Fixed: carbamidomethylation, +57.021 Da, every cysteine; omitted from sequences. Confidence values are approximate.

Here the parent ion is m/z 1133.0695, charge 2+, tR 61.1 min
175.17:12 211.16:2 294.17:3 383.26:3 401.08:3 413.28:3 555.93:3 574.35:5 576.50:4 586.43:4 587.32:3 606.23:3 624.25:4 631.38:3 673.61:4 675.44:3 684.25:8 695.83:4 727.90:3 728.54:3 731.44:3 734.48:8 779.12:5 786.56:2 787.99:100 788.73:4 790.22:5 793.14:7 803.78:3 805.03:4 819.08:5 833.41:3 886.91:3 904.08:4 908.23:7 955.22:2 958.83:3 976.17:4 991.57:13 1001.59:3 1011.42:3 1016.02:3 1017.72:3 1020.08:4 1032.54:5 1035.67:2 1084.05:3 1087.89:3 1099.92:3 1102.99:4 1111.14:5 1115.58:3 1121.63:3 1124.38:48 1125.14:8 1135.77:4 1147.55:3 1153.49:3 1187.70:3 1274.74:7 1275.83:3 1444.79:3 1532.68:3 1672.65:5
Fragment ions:
787.99 y15^2
1124.38 prec-H2O^2
991.57 y10
175.17 y1
734.48 y7
1274.74 b11
574.35 y6
576.50 b5
1020.08 y19^2
1275.83 b11 13C
731.44 y14^2
1444.79 y14-NH3
1017.72 b9
786.56 b7-H2O
ID: ILSYVDIGRQEGAECLTGGAR
Confidence in the match: confident
Modifications: only the fixed ones
Formula: C95H157N29O33S
Calculated monoisotopic mass: 2264.1219 Da
Precursor mass error: +1.1 ppm
Explained intensity: 54%
Bond coverage: 9 of 20
Observed mass: 2264.124 Da
Order taken from the database: S3-V5, G8-R9, Q10-E11, G12-E14, L16-A20

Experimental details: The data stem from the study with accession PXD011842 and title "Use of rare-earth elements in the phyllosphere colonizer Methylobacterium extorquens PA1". Sample organism: Methylorubrum extorquens PA1. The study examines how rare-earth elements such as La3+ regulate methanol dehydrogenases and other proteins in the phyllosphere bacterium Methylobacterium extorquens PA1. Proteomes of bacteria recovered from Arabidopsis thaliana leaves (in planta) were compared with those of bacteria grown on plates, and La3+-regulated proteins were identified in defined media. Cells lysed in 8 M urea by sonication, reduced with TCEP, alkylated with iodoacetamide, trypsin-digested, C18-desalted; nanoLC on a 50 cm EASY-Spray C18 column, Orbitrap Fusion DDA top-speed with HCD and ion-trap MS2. Sample conditions: strain: PA1; material: bacterial cells. The digesting enzyme was trypsin. Spectra were recorded on Orbitrap Fusion using HCD fragmentation. Fragments were measured at unit resolution, so match them within 0.5 m/z.